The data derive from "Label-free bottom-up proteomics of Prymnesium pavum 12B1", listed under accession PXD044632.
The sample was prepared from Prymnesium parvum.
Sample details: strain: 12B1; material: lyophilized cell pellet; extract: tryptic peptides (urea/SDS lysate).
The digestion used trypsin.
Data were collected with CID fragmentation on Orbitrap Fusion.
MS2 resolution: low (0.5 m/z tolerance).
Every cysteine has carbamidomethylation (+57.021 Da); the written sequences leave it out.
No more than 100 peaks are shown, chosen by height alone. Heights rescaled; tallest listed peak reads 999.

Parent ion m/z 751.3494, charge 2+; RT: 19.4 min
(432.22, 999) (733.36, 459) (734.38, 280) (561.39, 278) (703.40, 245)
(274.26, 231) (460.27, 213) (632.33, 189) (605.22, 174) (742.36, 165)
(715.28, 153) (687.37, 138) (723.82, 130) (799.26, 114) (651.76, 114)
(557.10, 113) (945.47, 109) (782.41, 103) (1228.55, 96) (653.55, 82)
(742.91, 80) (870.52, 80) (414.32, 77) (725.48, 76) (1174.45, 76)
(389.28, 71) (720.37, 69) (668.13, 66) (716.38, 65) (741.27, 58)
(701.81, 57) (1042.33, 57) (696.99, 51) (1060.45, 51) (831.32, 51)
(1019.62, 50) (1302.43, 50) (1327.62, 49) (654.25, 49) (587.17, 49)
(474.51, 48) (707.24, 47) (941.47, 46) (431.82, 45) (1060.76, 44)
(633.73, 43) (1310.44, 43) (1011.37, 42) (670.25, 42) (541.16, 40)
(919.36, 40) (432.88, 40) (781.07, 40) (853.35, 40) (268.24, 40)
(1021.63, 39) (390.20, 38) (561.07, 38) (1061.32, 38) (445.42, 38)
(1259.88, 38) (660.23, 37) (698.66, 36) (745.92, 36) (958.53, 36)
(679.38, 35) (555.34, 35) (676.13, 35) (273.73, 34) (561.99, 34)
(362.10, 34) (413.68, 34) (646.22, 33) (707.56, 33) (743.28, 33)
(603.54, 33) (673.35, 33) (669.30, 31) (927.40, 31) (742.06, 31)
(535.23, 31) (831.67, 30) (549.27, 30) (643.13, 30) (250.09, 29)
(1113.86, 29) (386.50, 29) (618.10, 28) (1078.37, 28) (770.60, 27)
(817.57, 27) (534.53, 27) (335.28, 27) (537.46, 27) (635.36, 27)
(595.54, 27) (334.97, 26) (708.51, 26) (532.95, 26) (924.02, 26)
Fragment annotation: 274.26 is y2 +VR; 389.28 is y3 +D; 460.27 is y4 +A; 561.39 is y5 +T; 632.33 is y6 +A; 703.40 is y7 +A; 945.47 is y9 +NQ; 1060.45 is y10 +D; 651.76 is y12^2+ +QN; 557.10 is b5; 799.26 is b7 +NQ; 870.52 is b8 +A; 941.47 is b9 +A; 1228.55 is b12 +TAD; 1327.62 is b13 +V; 927.40 is y9-18; 654.25 is b6-17; 782.41 is b7-17; 853.35 is b8-17; 414.32 is a4; 742.36 is precursor-18^2+
Peptide: AQQNDNQAATADVR
Confidence in the match: 99%
Other possibilities: none close
Mods: none | Chemical formula: C58H96N22O25 | Precursor error: -5.0 ppm | Explained intensity: 32% | Source protein: PhoH-like protein (AB1Y20_015574, A0AB34K172) | Residues: 526-539 | Residues the ladder does not order: A1-Q2, Q3-N4, N6-Q7